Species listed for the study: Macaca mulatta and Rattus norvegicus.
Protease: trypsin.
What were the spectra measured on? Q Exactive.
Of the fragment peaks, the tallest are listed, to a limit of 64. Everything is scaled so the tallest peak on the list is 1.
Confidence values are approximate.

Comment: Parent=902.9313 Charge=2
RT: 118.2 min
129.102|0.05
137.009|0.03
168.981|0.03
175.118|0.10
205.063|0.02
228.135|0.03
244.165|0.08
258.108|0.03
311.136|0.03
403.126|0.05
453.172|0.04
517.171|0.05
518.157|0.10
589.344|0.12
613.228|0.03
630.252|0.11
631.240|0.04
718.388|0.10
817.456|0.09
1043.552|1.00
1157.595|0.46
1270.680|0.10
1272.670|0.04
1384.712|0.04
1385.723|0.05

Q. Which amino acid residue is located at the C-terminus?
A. R = arginine.

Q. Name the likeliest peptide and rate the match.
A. ESGM(ox)NLNPEVEGMLIR
Estimated probability: 0.99

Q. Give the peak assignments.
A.
175.118 y1+
589.344 y5+
718.388 y6+
817.456 y7+
1043.552 y9+
1157.595 y10+
1270.680 y11+
1384.712 y12+
403.126 b4-H2O+
517.171 b5-H2O+
518.157 b5-NH3+
630.252 b6-H2O+
631.240 b6-NH3+
205.063 internal GM(ox)
228.135 internal NL
1385.723 y12+ isotope